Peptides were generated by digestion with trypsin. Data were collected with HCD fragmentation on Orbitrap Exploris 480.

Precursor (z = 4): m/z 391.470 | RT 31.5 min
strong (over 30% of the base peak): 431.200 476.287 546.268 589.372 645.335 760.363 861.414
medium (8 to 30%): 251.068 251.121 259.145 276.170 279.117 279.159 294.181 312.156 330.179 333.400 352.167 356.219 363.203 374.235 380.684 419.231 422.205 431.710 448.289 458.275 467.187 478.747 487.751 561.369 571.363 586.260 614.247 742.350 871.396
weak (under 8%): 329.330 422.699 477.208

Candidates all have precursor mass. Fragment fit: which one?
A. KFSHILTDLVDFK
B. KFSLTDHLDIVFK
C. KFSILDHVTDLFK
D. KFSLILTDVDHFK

KFSLILTDVDHFK, choice D.

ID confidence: firm, 99%
Peak assignments: 294.18 y2, 546.27 y4, 645.34 y5, 760.36 y6, 380.68 y6²⁺, 861.41 y7, 487.75 y8²⁺, 276.17 b2, 363.20 b3, 476.29 b4, 589.37 b5, 742.35 y6-H2O, 422.21 y7-H2O²⁺, 422.70 y7-NH3²⁺, 478.75 y8-H2O²⁺, 259.15 b2-NH3, 458.28 b4-H2O, 571.36 b5-H2O, 448.29 a4, 467.19 DVDH internal